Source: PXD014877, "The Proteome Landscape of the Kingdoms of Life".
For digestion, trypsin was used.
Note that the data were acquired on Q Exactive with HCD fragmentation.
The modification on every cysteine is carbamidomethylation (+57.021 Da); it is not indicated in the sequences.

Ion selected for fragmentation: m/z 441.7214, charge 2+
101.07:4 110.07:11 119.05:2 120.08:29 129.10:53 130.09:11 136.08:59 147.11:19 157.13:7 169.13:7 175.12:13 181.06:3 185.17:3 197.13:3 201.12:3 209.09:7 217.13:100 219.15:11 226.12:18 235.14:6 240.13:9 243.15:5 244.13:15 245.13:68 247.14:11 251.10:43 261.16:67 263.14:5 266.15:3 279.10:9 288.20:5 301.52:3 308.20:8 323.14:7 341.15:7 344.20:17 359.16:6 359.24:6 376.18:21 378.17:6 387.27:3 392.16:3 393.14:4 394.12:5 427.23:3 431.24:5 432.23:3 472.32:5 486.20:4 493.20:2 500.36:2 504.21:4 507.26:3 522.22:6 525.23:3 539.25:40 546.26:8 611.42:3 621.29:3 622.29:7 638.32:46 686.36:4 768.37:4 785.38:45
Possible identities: {"PFVYDNK": "99%"}
Modifications: none
Bond coverage: 6 of 6
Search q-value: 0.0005
Taxon: Gallus gallus
Measured neutral mass: 881.428 Da
Marked peaks:
120.08,imm. F
129.10,y1-H2O
130.09,y1-NH3
136.08,imm. Y
147.11,y1
217.13,a2
219.15,int. FV-CO
235.14,int. VY-CO
243.15,y2-H2O
244.13,y2-NH3
245.13,b2
247.14,int. FV
251.10,int. YD-CO
261.16,y2
263.14,int. VY
279.10,int. YD
344.20,b3
359.16,y3-NH3
376.18,y3
378.17,int. VYD
393.14,int. YDN
507.26,b4
522.22,y4-NH3
525.23,int. FVYD
539.25,y4
621.29,y5-NH3
622.29,b5
638.32,y5
785.38,y6